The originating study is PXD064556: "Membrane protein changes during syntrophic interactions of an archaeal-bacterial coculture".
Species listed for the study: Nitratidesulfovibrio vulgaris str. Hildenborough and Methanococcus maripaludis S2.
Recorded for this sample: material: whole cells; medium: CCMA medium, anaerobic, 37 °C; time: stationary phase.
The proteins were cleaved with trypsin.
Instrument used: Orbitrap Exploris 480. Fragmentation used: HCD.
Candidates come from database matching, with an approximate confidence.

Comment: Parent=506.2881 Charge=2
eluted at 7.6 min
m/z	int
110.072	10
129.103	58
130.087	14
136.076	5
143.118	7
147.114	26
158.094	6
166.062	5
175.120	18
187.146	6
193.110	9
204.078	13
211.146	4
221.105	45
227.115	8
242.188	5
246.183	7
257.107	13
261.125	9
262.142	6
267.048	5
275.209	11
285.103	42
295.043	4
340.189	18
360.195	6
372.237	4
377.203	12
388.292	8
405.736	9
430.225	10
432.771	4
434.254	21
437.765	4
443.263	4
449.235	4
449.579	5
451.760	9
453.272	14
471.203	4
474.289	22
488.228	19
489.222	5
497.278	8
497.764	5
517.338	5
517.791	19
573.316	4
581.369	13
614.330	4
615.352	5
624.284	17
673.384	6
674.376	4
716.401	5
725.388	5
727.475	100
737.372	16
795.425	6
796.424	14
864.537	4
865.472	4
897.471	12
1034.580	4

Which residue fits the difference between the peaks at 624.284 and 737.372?
The distance between the peaks is 113.088, which fits the residue mass of leucine or isoleucine (L/I), 113.084.

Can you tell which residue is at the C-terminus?
Lysine, i.e. K.

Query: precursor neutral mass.
A neutral mass of 1010.562 Da follows from (m/z − 1.00728) × 2.

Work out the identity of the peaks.
147.11 y1+, 275.21 y2+, 388.29 y3+, 517.34 y4+, 727.48 y6+, 864.54 y7+, 432.77 y7++, 285.10 b2+, 624.28 b5+, 737.37 b6+, 865.47 b7+, 129.10 y1-H2O+, 130.09 y1-NH3+, 221.11 b2-CH4SO+, 257.11 a2+, 474.29 prec-CH4SO++, 340.19 int. PIE, 453.27 int. PIEI, 581.37 int. PIEIK, 110.07 immonium H

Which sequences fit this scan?
M[Oxidation]HPIEIKK - high, 99%

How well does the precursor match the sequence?
A theoretical m/z of 506.2864 puts the error at +3.3 ppm.

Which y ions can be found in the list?
y1, y2, y3, y4, y6 and y7.